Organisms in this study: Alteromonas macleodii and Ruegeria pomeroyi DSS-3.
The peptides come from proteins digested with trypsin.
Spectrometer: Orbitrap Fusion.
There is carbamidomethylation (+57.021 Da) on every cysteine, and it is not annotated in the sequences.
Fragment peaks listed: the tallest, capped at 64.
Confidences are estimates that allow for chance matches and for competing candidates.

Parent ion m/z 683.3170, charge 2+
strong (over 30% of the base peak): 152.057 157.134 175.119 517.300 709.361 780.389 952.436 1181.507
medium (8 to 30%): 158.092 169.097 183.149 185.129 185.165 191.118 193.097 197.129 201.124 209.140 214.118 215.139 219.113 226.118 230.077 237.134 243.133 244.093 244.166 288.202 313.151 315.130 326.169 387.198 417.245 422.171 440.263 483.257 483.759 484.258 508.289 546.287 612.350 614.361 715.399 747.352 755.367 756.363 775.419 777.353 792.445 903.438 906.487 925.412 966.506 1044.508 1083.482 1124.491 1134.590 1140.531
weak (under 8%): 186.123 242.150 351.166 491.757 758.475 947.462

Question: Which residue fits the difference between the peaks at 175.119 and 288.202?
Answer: The gap equals 113.083 and corresponds to leucine or isoleucine (L/I), which has a residue mass of 113.084.

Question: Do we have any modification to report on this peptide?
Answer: Negative.

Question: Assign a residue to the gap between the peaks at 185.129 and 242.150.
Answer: The residue mass of glycine (G) is 57.021, which matches the gap of 57.021.

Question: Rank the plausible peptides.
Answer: AIGGDGDAYEEIR
Confidence: almost certain

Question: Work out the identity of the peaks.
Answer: 157.134 a2, 1181.507 y11, 175.119 y1, 952.436 y8, 780.389 y6, 185.129 b2, 243.133 int. EI, 1124.491 y10, 288.202 y2, 215.139 int. EI-CO, 158.092 y1-NH3, 417.245 y3, 244.093 int. GDA, 546.287 y4, 230.077 int. GGD, 242.150 b3

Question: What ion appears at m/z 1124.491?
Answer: The m/z 1124.491 peak is y10, meaning the last 10 residues (GDGDAYEEIR), charge 1+.

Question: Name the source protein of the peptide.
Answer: Probable transcriptional regulatory protein SPO1072 (SPO1072, Q5LUI2, Ruegeria pomeroyi), residues 73 to 85.

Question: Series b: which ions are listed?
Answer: b2 and b3.